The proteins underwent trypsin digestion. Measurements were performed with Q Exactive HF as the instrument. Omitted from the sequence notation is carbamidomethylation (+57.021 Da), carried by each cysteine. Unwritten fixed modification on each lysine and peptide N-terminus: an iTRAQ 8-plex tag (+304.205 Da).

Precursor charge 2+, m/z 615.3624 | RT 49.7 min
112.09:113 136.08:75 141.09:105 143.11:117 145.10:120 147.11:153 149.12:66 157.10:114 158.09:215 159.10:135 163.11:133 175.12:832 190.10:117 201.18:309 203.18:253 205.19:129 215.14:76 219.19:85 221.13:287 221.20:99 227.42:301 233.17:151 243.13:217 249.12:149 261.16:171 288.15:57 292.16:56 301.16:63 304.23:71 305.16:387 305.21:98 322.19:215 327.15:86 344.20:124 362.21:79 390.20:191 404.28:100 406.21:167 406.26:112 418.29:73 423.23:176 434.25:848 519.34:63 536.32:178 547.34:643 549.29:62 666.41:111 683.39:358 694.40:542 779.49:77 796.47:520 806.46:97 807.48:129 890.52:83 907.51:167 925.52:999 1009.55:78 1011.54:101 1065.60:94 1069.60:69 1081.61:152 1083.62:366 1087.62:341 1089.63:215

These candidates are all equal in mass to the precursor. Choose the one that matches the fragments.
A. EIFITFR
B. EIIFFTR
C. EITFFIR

Final answer: A, EIFITFR.

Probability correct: 99%
Assignments:
- 112.09: imm(R-NH3)
- 158.09: y1-NH3
- 175.12: y1
- 215.14: IT internal
- 221.13: TF-CO internal
- 233.17: IF-CO internal
- 249.12: TF internal
- 261.16: IF internal
- 305.16: y2-NH3
- 322.19: y2
- 344.20: FIT-H2O internal
- 362.21: FIT internal
- 406.21: y3-NH3
- 406.26: a1
- 423.23: y3
- 434.25: b1
- 519.34: a2
- 536.32: y4
- 547.34: b2
- 666.41: a3
- 683.39: y5
- 694.40: b3
- 796.47: y6
- 807.48: b4
- 890.52: b5-H2O